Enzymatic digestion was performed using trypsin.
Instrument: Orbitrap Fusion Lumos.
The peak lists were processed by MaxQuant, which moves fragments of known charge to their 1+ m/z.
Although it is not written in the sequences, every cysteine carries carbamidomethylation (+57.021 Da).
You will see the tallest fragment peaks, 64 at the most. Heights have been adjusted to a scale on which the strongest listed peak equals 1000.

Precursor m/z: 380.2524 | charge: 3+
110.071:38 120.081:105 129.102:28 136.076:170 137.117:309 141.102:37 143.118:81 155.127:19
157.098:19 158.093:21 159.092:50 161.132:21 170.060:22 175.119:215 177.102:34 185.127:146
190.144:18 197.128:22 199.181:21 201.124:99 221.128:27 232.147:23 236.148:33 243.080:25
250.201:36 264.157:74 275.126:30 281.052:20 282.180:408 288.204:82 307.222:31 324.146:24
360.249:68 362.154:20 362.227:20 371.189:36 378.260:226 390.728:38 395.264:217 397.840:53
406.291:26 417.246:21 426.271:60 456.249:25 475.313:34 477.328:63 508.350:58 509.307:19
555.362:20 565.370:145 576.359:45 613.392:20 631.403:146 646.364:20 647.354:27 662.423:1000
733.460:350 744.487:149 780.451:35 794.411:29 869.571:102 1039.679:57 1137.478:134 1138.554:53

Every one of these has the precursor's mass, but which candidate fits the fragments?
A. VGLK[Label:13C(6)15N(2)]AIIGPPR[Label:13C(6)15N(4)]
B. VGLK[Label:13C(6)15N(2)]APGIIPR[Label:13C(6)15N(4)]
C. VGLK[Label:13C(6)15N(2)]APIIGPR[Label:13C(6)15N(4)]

B.

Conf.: 0.99
Interpreted peaks:
* 662.423 = y6
* 282.180 = y2
* 733.460 = y7
* 378.260 = internal GLK[Label:13C(6)15N(2)]A
* 395.264 = y3
* 744.487 = b8
* 185.127 = y1
* 631.403 = b7
* 565.370 = y5
* 869.571 = y8
* 477.328 = b5
* 508.350 = y4
* 1039.679 = y10
* 250.201 = internal LK[Label:13C(6)15N(2)]
* 307.222 = internal GLK[Label:13C(6)15N(2)]
* 129.102 = a2
* 406.291 = b4
* 362.227 = internal K[Label:13C(6)15N(2)]APG
* 613.392 = b7-H2O
* 157.098 = b2